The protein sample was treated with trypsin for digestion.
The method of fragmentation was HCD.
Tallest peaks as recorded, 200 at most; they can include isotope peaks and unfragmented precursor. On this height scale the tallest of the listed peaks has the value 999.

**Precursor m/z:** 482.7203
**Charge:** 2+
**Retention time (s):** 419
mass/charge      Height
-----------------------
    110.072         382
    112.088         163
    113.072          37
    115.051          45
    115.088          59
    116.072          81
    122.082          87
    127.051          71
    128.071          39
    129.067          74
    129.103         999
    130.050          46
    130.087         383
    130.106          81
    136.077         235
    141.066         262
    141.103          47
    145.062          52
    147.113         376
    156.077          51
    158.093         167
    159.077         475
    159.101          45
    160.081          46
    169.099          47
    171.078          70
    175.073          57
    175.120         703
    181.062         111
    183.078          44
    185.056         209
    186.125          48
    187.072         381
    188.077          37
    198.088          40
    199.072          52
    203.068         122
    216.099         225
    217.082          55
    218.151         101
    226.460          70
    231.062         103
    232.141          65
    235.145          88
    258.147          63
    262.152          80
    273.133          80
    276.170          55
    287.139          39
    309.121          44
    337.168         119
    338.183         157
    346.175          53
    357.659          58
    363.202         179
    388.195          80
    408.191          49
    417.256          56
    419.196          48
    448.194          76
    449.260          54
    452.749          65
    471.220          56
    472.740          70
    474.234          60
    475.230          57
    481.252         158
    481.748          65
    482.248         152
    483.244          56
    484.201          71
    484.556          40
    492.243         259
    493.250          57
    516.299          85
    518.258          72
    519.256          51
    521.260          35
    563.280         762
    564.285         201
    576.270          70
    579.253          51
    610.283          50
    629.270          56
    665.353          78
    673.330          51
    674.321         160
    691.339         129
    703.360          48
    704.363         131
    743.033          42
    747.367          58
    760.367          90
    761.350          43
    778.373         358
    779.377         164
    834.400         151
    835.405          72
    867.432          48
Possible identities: {"GESQAETSR": "very strong, 99%"}
Modifications: none; Chemical formula: C36H61N13O18; Mass error: +0.3 ppm; Share of listed intensity explained: 37%; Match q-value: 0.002; Observed mass: 963.426 Da
Marked peaks: immonium R-NH3 at 112.088, y1-NH3 at 158.093, a2 at 159.077, a2 iso1 at 160.081, y1 at 175.120, b2 at 187.072, b2 iso1 at 188.077, y2 at 262.152, int. SQA at 287.139, y6-H2O^2 at 337.168, y6^2 at 346.175, y3 at 363.202, y4-H2O at 474.234, y4 at 492.243, y4 iso1 at 493.250, y5 at 563.280, y5 iso1 at 564.285, y6-H2O at 673.330, y6 at 691.339, y7-H2O at 760.367, y7-NH3 at 761.350, y7 at 778.373, y7 iso1 at 779.377